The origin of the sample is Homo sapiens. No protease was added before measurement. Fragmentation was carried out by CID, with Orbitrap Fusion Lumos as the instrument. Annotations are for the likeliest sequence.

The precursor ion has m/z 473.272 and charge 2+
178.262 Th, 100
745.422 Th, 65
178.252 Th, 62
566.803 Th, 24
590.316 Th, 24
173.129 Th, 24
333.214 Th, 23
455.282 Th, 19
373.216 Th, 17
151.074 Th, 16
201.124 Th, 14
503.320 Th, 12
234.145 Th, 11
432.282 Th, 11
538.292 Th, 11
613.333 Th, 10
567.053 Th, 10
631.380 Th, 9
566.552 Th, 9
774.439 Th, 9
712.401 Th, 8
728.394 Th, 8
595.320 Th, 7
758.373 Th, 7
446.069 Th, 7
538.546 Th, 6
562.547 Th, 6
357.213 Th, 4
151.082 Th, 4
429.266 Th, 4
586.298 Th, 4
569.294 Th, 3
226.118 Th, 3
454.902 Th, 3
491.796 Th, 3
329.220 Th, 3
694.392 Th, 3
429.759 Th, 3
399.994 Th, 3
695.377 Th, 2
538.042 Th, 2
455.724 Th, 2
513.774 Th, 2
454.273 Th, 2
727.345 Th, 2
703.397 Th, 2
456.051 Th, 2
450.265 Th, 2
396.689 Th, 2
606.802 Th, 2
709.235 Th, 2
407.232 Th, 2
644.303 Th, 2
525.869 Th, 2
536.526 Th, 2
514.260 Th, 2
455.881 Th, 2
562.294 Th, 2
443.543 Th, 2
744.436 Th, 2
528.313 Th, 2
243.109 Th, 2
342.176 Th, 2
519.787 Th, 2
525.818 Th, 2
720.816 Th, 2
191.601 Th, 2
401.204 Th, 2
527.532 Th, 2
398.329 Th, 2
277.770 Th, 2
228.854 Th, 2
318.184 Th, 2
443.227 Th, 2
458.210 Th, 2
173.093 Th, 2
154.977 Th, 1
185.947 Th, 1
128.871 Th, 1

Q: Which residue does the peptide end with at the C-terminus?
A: K, that is, lysine.

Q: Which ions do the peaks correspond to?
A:
  234.145 y2 +SK
  333.214 y3 +V
  432.282 y4 +V
  503.320 y5 +A
  631.380 y6 +Q
  745.422 y7 +N
  373.216 y7^2
  429.759 y8^2 +L
  201.124 b2 +SL
  443.227 b4 +NQ
  514.260 b5 +A
  613.333 b6 +V
  712.401 b7 +V
  728.394 y7-NH3
  595.320 b6-H2O
  694.392 b7-H2O
  695.377 b7-NH3
  173.129 a2
  357.213 int AVVS

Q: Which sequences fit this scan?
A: SLNQAVVSK
P(correct): 99%